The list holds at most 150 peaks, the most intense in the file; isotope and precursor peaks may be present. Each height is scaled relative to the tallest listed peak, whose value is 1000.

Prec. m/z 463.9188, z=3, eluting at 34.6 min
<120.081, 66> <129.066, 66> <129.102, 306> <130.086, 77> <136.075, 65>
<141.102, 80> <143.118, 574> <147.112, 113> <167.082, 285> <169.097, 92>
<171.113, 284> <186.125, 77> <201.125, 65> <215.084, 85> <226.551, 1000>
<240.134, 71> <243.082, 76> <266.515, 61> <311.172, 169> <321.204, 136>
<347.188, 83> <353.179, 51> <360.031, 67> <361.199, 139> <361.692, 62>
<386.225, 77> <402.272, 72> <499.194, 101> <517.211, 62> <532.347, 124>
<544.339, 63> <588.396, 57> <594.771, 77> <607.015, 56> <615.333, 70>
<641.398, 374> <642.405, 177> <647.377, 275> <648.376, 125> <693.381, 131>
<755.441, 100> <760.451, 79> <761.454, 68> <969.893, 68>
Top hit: QMEQLLDTGKVK
How sure: probable, 90%
Precursor mass error: +0.9 ppm | Share of listed intensity explained: 22% | Backbone bonds with an ion: 5 of 11 | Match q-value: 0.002 | Protein match: NADP-dependent oxidoreductase domain-containing protein (FOMPIDRAFT_1126072, S8FK81) | Protein positions: 143-154 | Observed mass: 1388.735 Da
Ions assigned: y1-H2O at 129.102, y6 at 647.377, y6 13C at 648.376, y5 at 532.347, y1 at 147.112, b4-H2O at 499.194, y7 at 760.451, y1-NH3 at 130.086, b2-NH3 at 243.082, y7 13C at 761.454, b4 at 517.211

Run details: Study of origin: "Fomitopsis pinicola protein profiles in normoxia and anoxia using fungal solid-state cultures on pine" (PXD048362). Species sampled: Fomitopsis pinicola. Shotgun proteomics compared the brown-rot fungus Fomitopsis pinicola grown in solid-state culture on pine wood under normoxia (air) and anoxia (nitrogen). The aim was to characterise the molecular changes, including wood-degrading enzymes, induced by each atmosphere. Proteolytic enzyme: trypsin. The instrument in this experiment was Orbitrap Exploris 480.